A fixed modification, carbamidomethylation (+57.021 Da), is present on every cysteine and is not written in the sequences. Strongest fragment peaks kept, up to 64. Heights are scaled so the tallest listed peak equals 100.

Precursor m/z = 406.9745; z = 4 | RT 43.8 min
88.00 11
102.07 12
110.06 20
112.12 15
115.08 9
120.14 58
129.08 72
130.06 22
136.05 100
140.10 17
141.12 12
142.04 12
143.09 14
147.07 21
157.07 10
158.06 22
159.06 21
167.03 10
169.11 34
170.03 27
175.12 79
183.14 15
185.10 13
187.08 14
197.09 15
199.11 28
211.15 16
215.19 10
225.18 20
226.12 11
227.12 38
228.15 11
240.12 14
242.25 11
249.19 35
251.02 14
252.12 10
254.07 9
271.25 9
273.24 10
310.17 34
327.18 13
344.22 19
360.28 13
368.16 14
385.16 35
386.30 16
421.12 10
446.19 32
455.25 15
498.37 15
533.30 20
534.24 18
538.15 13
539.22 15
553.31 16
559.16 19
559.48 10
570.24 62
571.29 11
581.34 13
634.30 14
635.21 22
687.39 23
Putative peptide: RLGQDAAPEKLGVDR
Assignment confidence: 99%
Elemental formula: C68H117N23O23
Calculated monoisotopic mass: 1623.8693 Da
Protein match: Xaa-Pro aminopeptidase (pepP, P15034)
Position in protein: 93-107
Fragment annotation: b_2++ (136.05) | y_1+ (175.12) | a_1+ (129.08) | b_5+ (570.24) | b_3-NH3+ (310.17) | y_4+ (446.19) | y_6+ (687.39) | y_1-NH3+ (158.06) | b_4+ (455.25) | b_3+ (327.18) | b_5+ isotope (571.29) | y_1-H2O+ (157.07)

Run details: Species: Escherichia coli. The study compares the proteome of an ancestral methanol-dependent Escherichia coli strain (BW25113 ΔfrmA ΔtpiA expressing mdh, hps and phi) grown on methanol plus pyruvate with that of an evolved synthetic methylotroph grown on methanol alone. Five biological replicate cultures per strain were harvested at mid-exponential phase and analysed by label-free proteomics. The sample: material: cells. Proteins were cut into peptides with trypsin. Data were collected on Orbitrap Fusion Lumos. Fragment tolerance: 0.5 m/z.